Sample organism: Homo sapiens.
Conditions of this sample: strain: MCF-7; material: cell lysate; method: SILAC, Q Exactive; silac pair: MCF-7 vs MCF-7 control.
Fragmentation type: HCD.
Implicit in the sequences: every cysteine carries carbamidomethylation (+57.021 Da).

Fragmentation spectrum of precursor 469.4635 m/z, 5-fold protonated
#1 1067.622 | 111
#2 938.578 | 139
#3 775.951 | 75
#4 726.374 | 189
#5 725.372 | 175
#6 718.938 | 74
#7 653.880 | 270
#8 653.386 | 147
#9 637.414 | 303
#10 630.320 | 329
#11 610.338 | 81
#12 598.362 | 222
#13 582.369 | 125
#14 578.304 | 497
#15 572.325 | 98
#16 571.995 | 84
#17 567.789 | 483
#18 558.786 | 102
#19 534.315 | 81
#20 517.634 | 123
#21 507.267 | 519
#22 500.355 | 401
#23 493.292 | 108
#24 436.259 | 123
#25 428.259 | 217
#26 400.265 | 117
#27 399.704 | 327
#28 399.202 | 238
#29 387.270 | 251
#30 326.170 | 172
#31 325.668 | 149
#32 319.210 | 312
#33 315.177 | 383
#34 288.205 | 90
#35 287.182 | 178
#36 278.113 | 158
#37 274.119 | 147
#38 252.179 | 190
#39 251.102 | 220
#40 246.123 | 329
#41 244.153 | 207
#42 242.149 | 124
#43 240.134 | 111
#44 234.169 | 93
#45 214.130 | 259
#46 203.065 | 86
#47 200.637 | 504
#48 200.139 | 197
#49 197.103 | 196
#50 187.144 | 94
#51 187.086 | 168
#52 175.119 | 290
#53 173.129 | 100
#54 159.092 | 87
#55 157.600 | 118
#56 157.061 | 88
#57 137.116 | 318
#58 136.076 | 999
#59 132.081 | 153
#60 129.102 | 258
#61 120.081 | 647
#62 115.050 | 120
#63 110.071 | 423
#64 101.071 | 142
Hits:
1) GRTLSDYNIQKESTLHLVLR (near certain)
Formula: C102H171N31O32; Measured neutral mass: 2342.281 Da
Identified fragments:
mz,ion
101.071,immonium Q
110.071,immonium H
136.076,immonium Y
175.119,y1
197.103,b2-17
203.065,internal SD
214.130,b2
242.149,internal IQ
278.113,internal YN
287.182,a3
288.205,y2
315.177,b3
319.210,y5(2+)
387.270,y3
400.265,a4
428.259,b4
500.355,y4
517.634,y13(3+)
534.315,y9(2+)
571.995,y14(3+)
572.325,y14(3+) 13C
598.362,y10(2+)
610.338,y15(3+)
630.320,b6
637.414,y5
653.386,y11-18(2+)
653.880,y11-17(2+)
718.938,y12(2+)
775.951,y13(2+)
938.578,y8
1067.622,y9